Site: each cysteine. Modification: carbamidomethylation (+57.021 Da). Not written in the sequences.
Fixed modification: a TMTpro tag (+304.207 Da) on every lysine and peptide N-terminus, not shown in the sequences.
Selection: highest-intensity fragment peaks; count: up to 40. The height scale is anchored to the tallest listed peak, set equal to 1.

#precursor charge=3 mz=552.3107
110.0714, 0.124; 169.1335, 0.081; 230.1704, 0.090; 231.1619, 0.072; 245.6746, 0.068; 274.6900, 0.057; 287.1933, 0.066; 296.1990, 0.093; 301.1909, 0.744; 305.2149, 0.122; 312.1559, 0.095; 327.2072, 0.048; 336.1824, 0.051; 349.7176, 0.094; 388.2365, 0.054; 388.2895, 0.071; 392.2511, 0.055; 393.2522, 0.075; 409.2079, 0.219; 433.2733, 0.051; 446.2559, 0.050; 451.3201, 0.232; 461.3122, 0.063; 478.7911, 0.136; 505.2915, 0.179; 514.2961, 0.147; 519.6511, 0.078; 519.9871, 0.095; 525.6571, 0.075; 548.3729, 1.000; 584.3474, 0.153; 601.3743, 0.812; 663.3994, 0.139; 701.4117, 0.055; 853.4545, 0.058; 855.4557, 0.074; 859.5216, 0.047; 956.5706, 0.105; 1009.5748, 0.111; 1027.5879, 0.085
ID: RGT(ph)PPVDPK [confident, 99%]
Modifications: phosphorylation on T3
Formula: C58[13C]14H122N15[15N]4O22P
Theoretical neutral mass: 1653.9101 Da
Explained intensity: 73%
Bond coverage: 6 of 8
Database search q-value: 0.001
Organism: Homo sapiens
Precursor neutral mass: 1653.910 Da
Cleavage: one end was not made by the enzyme
Order taken from the database: G2-T3, P5-V6
Explained peaks: y1 +K = 451.3201; y2 +P = 548.3729; y2++ = 274.6900; y3 +D = 663.3994; y5 +PV = 859.5216; y6 +P = 956.5706; y6++ = 478.7911; b1 +R = 461.3122; b1++ = 231.1619; b3-H3PO4 = 601.3743; b3-H3PO4++ = 301.1909; b4-H3PO4++ = 349.7176; b7-H3PO4 = 1009.5748; b7-H3PO4++ = 505.2915; precursor-H3PO4+++ = 519.6511; int PVD = 312.1559; int PPVD = 409.2079; intact tag = 305.2149; precursor-H3PO4+++ iso1 = 519.9871

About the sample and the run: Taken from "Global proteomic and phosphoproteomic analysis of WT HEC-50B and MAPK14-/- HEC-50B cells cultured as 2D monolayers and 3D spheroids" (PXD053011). Biological source: Homo sapiens. Experimental condition: strain: HEC-50B; material: cells; time: 12 days culture; extract: phosphopeptides (Fe-NTA enrichment); mixed conditions: wild type and MAPK14 knockout, 2D monolayer and 3D spheroid; fraction: 3. Digestion: trypsin. Fragmentation was carried out by HCD, with Orbitrap Exploris 480 as the instrument.